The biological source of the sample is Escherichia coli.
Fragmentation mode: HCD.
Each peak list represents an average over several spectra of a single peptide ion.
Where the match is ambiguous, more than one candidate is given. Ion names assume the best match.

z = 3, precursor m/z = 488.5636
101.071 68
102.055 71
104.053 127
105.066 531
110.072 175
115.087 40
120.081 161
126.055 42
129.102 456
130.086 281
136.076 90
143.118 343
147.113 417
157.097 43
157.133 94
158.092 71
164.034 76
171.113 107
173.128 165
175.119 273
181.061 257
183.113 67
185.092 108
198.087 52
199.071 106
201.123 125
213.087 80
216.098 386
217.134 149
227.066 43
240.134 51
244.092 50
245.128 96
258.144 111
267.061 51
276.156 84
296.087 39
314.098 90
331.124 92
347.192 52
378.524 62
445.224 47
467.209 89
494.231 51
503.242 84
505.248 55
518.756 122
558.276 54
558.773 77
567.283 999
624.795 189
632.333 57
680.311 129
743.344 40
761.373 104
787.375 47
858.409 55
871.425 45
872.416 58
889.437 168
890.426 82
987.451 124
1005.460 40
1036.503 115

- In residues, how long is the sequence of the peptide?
  A total of 12 residues.

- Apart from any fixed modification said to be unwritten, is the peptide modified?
  Nope.

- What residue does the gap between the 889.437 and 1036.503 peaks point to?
  A residue mass of 147.068, that of phenylalanine (F), matches the observed gap of 147.066.

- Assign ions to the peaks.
  147.113 -> y1 +K, 276.156 -> y2 +E, 347.192 -> y3 +A, 632.333 -> y5 +RE, 761.373 -> y6 +E, 889.437 -> y7 +Q, 445.224 -> y7²⁺, 1036.503 -> y8 +F, 518.756 -> y8²⁺, 567.283 -> y9²⁺ +P, 378.524 -> y9³⁺, 624.795 -> y10²⁺ +D, 216.098 -> b2 +SQ, 331.124 -> b3 +D, 129.102 -> y1-H2O, 130.086 -> y1-NH3, 258.144 -> y2-H2O, 871.425 -> y7-H2O, 872.416 -> y7-NH3, 558.276 -> y9-H2O²⁺, 558.773 -> y9-NH3²⁺, 680.311 -> y11-NH3²⁺, 198.087 -> b2-H2O, 199.071 -> b2-NH3, 314.098 -> b3-NH3, 185.092 -> DP-CO internal, 213.087 -> DP internal, 217.134 -> PF-CO internal, 244.092 -> QD internal, 245.128 -> PF internal, 787.375 -> PFQERE internal, 101.071 -> Q immonium, 102.055 -> E immonium, 120.081 -> F immonium, 890.426 -> y7 13C

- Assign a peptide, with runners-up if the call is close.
  1. SQDPFQEREAEK | 99%